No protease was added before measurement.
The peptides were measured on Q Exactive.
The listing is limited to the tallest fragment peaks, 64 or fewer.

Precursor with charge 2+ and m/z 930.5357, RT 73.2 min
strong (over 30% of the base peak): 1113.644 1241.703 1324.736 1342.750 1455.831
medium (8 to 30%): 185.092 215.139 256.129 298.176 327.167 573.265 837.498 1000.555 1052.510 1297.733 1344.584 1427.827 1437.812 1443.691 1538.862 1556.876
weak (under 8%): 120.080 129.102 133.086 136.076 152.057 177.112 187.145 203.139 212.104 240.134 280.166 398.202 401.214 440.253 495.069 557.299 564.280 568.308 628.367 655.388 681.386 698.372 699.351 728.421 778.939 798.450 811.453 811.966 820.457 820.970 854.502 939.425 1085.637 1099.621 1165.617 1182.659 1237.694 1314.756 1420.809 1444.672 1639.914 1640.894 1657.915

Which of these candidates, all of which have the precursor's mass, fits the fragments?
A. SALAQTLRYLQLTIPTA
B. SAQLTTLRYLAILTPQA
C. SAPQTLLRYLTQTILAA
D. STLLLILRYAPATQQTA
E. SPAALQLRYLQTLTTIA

It is E, SPAALQLRYLQTLTTIA. The number of matched b and y ions is 0 for A, 0 for B, 1 for C, 0 for D and 18 for E.

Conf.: very high
Fragment annotation: b12 1342.75 | b12-H2O 1324.74 | b11 1241.70 | b13 1455.83 | b10 1113.64 | b13-H2O 1437.81 | b14 1556.88 | b14-H2O 1538.86 | b8 837.50 | a13 1427.83 | b3 256.13 | b9 1000.56 | int(TL) 215.14 | b4 327.17 | b2 185.09 | b15-NH3 1640.89 | b13++ 728.42 | int(TL-CO) 187.15 | b5 440.25 | b15-H2O 1639.91 | b15 1657.92 | y2 203.14 | y12 1420.81 | b14++ 778.94 | b8-NH3 820.46 | imm. Y 136.08 | int(PAA) 240.13 | b7 681.39 | b6 568.31 | a12 1314.76